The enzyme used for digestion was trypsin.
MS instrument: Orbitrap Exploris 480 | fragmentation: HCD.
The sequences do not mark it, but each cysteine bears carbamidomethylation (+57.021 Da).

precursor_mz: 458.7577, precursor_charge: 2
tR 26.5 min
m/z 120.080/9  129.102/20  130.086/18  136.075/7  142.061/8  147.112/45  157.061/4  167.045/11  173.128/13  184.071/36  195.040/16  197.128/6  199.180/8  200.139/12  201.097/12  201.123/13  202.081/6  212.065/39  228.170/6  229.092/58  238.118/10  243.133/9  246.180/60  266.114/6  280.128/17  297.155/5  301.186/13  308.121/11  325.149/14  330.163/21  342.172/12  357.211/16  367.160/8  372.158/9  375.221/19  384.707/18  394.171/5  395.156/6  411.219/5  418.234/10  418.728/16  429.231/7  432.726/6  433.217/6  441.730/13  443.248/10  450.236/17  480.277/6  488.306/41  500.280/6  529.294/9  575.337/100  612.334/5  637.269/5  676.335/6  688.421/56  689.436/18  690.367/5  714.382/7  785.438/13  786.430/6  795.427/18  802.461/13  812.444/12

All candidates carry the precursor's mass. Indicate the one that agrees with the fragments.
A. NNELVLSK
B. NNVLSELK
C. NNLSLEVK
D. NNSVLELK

Option C: NNLSLEVK. Matching b and y ions: 4 for A, 4 for B, 9 for C and 4 for D.

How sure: 99%
Assigned peaks: 129.102 = y1-H2O, 130.086 = y1-NH3, 147.112 = y1, 173.128 = internal-LS-CO, 201.097 = a2, 201.123 = internal-LS, 212.065 = b2-NH3, 228.170 = y2-H2O, 229.092 = b2, 243.133 = internal-LE, 246.180 = y2, 325.149 = b3-NH3, 330.163 = internal-SLE, 342.172 = b3, 357.211 = y3-H2O, 375.221 = y3, 429.231 = internal-SLEV, 443.248 = internal-LSLE, 488.306 = y4, 575.337 = y5, 688.421 = y6, 785.438 = y7-NH3, 802.461 = y7